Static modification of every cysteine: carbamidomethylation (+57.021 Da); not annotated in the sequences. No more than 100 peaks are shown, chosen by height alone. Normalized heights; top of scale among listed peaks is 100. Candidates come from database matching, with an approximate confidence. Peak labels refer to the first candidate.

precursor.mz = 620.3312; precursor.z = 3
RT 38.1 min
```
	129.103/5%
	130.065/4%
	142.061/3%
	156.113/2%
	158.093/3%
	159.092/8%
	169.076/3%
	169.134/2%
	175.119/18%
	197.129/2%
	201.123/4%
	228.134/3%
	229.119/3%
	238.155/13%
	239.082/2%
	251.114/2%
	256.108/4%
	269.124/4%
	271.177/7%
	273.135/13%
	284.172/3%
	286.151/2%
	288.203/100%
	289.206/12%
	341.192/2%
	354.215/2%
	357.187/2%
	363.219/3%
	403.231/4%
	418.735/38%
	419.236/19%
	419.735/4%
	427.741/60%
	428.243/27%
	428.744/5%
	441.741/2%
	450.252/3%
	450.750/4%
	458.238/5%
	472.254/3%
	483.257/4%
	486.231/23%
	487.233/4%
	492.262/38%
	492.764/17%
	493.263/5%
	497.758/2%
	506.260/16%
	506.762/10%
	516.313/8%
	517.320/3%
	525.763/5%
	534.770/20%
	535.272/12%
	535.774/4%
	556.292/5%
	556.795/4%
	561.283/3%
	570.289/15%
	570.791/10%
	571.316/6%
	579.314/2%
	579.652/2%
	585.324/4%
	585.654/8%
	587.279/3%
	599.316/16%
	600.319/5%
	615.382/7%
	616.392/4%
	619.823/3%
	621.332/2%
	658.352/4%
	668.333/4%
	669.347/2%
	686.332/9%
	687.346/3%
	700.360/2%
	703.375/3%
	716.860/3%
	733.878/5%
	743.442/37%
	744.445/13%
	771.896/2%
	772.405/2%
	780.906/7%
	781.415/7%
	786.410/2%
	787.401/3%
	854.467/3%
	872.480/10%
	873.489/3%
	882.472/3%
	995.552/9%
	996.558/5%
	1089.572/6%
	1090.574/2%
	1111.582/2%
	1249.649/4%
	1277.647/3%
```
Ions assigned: y_1 +R (175.119); y_2 +I (288.203); b_6 (658.352); b_7 +Q (786.410); b_10 +PPM (1111.582); y_1-NH3 (158.093); y_2-NH3 (271.177); b_12-H2O (1277.647); y_2 isotope (289.206)
Best match: YNPAVIQPPMIAEFIR
Confidence: 40%
Measured neutral mass: 1857.972 Da

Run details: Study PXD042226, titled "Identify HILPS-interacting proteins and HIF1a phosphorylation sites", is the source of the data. The analysed material came from Homo sapiens. The sample: material: in vitro kinase reaction (recombinant GST-HIF1a); treatment: kinase: PLK1 T210D (active). Proteins were proteolysed with trypsin. The spectra come from Q Exactive, and fragmentation was by HCD.